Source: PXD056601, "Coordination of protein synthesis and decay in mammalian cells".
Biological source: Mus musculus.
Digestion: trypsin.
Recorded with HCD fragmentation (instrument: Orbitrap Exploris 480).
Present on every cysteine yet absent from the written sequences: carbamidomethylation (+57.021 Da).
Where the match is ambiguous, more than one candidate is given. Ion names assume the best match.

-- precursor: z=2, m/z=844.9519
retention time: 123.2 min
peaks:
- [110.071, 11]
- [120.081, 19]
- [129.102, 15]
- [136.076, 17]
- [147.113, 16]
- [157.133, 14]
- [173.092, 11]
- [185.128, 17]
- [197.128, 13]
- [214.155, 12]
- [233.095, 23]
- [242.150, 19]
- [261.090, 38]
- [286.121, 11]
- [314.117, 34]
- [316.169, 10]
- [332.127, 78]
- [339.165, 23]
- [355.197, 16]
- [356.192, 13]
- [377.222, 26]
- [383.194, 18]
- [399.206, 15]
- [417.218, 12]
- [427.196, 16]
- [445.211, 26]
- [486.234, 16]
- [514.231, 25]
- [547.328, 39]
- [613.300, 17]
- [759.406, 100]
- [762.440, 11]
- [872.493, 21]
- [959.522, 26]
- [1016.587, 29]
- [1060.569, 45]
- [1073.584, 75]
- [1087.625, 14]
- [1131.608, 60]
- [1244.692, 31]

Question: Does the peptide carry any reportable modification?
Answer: No, there is none to report.

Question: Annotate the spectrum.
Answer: 147.11 = y1, 377.22 = y3, 547.33 = y5, 759.41 = y7, 872.49 = y8, 959.52 = y9, 1060.57 = y10, 1131.61 = y11, 1244.69 = y12, 261.09 = b2, 332.13 = b3, 445.21 = b4, 129.10 = y1-H2O, 314.12 = b3-H2O, 233.10 = a2, 417.22 = a4, 157.13 = internal-AL-CO, 173.09 = internal-AT, 185.13 = internal-AL, 316.17 = internal-MAL, 383.19 = internal-LPDG, 514.23 = internal-PDGIM, 613.30 = internal-PDGIMV

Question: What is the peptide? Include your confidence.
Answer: {"EMALLATSLPDGIMVK": 0.99}

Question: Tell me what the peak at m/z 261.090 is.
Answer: m/z 261.090 is assigned as b2, that is, the first 2 residues (EM), charge 1+.

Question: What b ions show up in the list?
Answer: b2, b3 and b4.